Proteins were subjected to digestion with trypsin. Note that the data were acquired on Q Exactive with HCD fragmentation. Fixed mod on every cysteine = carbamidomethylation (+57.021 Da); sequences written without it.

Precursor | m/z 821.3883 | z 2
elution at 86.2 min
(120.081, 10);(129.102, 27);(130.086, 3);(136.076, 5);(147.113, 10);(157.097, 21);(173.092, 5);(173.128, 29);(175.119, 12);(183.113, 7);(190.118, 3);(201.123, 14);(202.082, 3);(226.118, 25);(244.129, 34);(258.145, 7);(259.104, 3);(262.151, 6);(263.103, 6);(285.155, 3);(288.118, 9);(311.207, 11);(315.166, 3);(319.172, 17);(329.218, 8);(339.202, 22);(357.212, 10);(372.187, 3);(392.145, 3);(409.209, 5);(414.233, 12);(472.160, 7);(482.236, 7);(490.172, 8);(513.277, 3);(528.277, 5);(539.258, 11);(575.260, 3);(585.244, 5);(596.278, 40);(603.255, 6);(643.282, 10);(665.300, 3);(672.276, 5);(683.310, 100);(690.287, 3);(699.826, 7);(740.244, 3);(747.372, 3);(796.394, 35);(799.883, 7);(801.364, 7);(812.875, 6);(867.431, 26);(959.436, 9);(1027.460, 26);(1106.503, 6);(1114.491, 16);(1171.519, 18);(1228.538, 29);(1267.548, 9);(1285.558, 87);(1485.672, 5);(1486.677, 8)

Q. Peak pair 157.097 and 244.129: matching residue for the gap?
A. A gap of 87.032 fits serine (S), residue mass 87.032.

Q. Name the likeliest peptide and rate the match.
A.
* [Carbamyl]-ISIGGGSCAISGGYGSR (probable)

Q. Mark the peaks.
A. 129.10 is a1 | 136.08 is Y immonium | 157.10 is b1 | 173.13 is internal-SI-CO | 175.12 is y1 | 183.11 is internal-SI-H2O | 201.12 is internal-SI | 202.08 is internal-GGS | 226.12 is b2-H2O | 244.13 is b2 | 258.15 is internal-SIG | 259.10 is internal-GGGS | 262.15 is y2 | 285.16 is internal-IGGG | 315.17 is internal-SIGG | 319.17 is y3 | 329.22 is a3 | 339.20 is b3-H2O | 357.21 is b3 | 414.23 is b4 | 482.24 is y4 | 528.28 is b6 | 539.26 is y5 | 596.28 is y6 | 643.28 is y14 2+ | 665.30 is y7-H2O | 683.31 is y7 | 699.83 is y15 2+ | 796.39 is y8 | 812.88 is precursor-NH3 2+ | 867.43 is y9 | 1027.46 is y10 | 1114.49 is y11 | 1171.52 is y12 | 1228.54 is y13 | 1267.55 is y14-H2O | 1285.56 is y14 | 1485.67 is y16 | 1486.68 is y16 M+1

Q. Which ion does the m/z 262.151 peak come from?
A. Assignment for m/z 262.151: y2, i.e. the last 2 residues (SR), charge 1+.